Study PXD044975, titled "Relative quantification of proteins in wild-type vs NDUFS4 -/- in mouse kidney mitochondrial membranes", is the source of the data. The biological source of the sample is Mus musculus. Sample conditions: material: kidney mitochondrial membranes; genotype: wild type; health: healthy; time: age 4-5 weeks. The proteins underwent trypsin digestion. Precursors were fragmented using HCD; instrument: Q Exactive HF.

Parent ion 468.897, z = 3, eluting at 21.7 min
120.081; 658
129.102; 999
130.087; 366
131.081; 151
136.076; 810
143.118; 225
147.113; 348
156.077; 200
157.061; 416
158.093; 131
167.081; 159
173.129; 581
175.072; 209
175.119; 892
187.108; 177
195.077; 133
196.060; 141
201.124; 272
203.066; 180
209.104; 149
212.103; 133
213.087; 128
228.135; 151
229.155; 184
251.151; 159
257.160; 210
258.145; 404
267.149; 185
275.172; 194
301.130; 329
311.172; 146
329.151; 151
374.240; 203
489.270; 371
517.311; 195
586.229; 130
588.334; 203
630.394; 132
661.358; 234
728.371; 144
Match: SDYHTVNVDVQK
Certainty: confident, 99%
Other candidates: none
Formula: C60H93N17O22; Theoretical neutral mass: 1403.6681 Da; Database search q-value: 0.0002; Protein's organism: Mus musculus; Peptide ends: one end was not made by the enzyme
Peaks accounted for:
129.102	y1-H2O
130.087	y1-NH3
136.076	Y immonium
147.113	y1
175.072	a2
203.066	b2
257.160	y2-H2O
258.145	y2-NH3
275.172	y2
374.240	y3
489.270	y4
586.229	b5-H2O
588.334	y5